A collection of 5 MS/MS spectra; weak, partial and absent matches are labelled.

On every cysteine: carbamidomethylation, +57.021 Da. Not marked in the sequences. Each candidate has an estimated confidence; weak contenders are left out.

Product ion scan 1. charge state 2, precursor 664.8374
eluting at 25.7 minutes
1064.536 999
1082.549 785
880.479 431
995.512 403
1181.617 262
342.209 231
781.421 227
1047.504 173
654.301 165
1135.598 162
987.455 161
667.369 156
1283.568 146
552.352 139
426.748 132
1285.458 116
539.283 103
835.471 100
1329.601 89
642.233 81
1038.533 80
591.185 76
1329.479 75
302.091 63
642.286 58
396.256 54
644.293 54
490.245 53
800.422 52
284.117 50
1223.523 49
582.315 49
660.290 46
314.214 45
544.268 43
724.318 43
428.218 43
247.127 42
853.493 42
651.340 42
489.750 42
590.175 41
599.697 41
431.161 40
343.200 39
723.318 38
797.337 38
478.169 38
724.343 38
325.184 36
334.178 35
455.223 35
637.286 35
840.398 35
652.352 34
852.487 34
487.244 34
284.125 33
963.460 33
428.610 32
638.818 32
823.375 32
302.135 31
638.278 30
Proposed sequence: KAAAPLDNVDSVE
Estimated confidence: 99%
Intensity explained: 62%
Bonds covered: 8 of 12
Protein: non-specific protein-tyrosine kinase (CCNA_00163, A0A0H3C4L4)
Measured neutral mass: 1327.660 Da
Identified fragments: 247.13 is y2, 302.14 is VDS internal, 325.18 is b4-NH3, 342.21 is b4, 489.75 is b10-NH3^2, 539.28 is PLDNV internal, 552.35 is b6, 582.32 is b12-H2O^2, 644.29 is y6-H2O, 654.30 is PLDNVD internal, 667.37 is b7, 781.42 is b8, 852.49 is a9, 880.48 is b9, 987.46 is y9, 995.51 is b10, 1064.54 is b11-H2O, 1082.55 is b11, 1181.62 is b12

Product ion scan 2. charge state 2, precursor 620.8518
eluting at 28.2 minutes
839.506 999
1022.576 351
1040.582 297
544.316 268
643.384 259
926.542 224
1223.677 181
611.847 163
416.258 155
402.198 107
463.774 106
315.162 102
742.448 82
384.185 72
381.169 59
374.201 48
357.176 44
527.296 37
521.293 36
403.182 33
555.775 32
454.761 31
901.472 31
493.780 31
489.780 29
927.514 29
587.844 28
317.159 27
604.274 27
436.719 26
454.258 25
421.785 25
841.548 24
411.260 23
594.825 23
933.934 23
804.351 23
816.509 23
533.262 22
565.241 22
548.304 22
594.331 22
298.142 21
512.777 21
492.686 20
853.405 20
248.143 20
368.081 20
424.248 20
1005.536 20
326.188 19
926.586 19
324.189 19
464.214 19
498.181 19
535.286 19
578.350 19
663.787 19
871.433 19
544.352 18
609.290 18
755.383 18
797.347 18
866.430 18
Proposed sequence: SLNSPVVQQLR
Estimated confidence: 99%
Intensity explained: 72%
Bonds covered: 7 of 10
Protein: non-specific protein-tyrosine kinase (CCNA_00163, A0A0H3C4L4)
Measured neutral mass: 1239.689 Da
Identified fragments: 298.14 is b3-NH3, 315.16 is b3, 374.20 is a4, 384.19 is b4-H2O, 402.20 is b4, 416.26 is y3, 454.76 is y8-H2O^2, 463.77 is y8^2, 527.30 is y4-NH3, 544.32 is y4, 611.85 is parent-H2O^2, 643.38 is y5, 742.45 is y6, 839.51 is y7, 926.54 is y8, 1022.58 is y9-H2O, 1040.58 is y9

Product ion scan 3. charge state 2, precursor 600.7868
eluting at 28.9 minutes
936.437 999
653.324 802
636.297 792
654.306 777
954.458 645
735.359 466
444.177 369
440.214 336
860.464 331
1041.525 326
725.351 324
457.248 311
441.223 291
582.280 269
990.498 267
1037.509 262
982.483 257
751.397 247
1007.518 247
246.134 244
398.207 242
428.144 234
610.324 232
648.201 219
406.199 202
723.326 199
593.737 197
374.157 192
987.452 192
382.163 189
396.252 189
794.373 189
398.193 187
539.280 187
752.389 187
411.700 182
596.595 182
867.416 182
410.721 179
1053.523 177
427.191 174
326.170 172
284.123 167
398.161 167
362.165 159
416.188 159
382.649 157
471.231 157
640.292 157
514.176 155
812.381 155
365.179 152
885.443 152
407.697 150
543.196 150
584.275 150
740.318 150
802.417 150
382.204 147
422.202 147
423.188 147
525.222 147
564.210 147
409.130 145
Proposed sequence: AAAPLDNVDSVE
Estimated confidence: 99%
Intensity explained: 36%
Bonds covered: 7 of 11
Protein: non-specific protein-tyrosine kinase (CCNA_00163, A0A0H3C4L4)
Measured neutral mass: 1199.559 Da
Identified fragments: 326.17 is PLD internal, 440.21 is PLDN internal, 539.28 is b6, 636.30 is b7-NH3, 653.32 is b7, 654.31 is PLDNVD internal, 735.36 is b8-NH3, 752.39 is b8, 867.42 is b9, 936.44 is b10-H2O, 954.46 is b10, 987.45 is y9, 1053.52 is b11

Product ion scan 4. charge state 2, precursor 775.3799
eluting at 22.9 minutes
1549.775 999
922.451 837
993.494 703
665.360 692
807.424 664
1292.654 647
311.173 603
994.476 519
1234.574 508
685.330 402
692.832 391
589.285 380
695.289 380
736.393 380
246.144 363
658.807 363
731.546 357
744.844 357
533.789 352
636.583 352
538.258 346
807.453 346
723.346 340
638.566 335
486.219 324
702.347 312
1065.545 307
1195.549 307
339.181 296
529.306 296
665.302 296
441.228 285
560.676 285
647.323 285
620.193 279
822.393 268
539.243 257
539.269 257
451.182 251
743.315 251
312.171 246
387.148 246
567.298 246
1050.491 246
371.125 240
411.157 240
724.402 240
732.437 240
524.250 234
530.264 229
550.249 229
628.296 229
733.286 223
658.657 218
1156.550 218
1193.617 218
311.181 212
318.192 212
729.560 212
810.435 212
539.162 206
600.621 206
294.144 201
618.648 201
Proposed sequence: EQVQ(+0.98)AADAAVQQYK
Estimated confidence: 55%
Runners-up: EQ(+0.98)VQAADAAVQQYK (40%)
These differ only in where the modification sits.
Protein: non-specific protein-tyrosine kinase (CCNA_00163, A0A0H3C4L4)
Measured neutral mass: 1548.745 Da
Identified fragments under the best match: 387.15 is Q(+0.98)AAD internal, 486.22 is b4, 524.25 is y10-NH3^2, 539.24 is b5-H2O, 628.30 is b6, 665.36 is y5, 702.35 is y13-NH3^2, 736.39 is y6, 743.32 is b7, 807.42 is y7, 922.45 is y8, 993.49 is y9, 1292.65 is y12

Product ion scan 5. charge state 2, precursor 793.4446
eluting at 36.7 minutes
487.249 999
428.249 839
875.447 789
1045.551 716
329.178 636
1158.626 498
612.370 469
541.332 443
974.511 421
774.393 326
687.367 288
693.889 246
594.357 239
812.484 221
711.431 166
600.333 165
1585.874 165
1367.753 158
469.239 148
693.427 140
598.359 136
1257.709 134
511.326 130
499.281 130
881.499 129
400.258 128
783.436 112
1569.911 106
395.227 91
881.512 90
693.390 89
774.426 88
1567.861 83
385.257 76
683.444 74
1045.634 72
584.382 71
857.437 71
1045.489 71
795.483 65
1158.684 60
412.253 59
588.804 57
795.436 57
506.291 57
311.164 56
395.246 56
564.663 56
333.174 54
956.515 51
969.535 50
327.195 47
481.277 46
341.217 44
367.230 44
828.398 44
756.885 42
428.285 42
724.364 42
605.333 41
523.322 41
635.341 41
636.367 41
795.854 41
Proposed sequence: TVQVIAVTSSLPGEGK
Estimated confidence: 99%
Intensity explained: 77%
Bonds covered: 11 of 15
Protein: non-specific protein-tyrosine kinase (CCNA_00163, A0A0H3C4L4)
Measured neutral mass: 1584.875 Da
Identified fragments: 329.18 is b3, 333.17 is y3, 341.22 is QVI internal, 412.25 is QVIA internal, 428.25 is b4, 469.24 is y5-H2O, 487.25 is y5, 523.32 is b5-H2O, 541.33 is b5, 594.36 is b6-H2O, 600.33 is y6, 612.37 is b6, 683.44 is a7, 687.37 is y7, 693.39 is y14^2, 693.43 is b7-H2O, 711.43 is b7, 774.39 is y8, 812.48 is b8, 857.44 is y9-H2O, 875.45 is y9, 881.51 is b9-H2O, 956.52 is y10-H2O, 969.54 is b10-NH3, 974.51 is y10, 1045.55 is y11, 1158.63 is y12, 1257.71 is y13, 1367.75 is y14-H2O, 1585.87 is parent

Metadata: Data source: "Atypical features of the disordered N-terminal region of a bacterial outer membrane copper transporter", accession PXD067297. Sample: Caulobacter vibrioides NA1000. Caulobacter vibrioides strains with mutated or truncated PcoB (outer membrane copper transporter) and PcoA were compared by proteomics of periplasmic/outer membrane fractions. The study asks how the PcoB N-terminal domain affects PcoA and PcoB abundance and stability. The peptides result from digestion with trypsin. Data acquired on timsTOF Pro.